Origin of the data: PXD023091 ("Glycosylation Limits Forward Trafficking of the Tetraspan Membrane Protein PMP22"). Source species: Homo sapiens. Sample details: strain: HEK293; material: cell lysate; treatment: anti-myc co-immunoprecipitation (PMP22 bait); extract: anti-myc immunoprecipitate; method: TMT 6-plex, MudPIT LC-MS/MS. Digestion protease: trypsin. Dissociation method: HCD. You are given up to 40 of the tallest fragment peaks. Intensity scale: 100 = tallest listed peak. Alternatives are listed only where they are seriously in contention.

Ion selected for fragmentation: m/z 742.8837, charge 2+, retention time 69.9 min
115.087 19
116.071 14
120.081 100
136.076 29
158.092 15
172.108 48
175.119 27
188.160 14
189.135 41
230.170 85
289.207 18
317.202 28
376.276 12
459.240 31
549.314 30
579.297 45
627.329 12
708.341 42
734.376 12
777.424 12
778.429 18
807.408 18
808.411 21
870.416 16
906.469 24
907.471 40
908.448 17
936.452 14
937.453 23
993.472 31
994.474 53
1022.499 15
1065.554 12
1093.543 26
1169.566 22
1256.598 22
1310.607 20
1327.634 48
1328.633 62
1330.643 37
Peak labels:
189.135: y1 +R[Methyl]
549.314: y5
777.424: y7 +VE
906.469: y8 +E
317.202: b1 +[TMT6plex]-S
579.297: b3 +FD
708.341: b4 +E
807.408: b5 +V
936.452: b6 +E
993.472: b7 +G
172.108: y1-NH3
289.207: a1
734.376: precursor-NH3++
120.081: Imm-F
230.170: intact tag
First choice: [TMT6plex]-SFDEVEGVFGR[Methyl]
Reliability: moderate, 80%
Alternatives: nothing close
Measured neutral mass: 1483.753 Da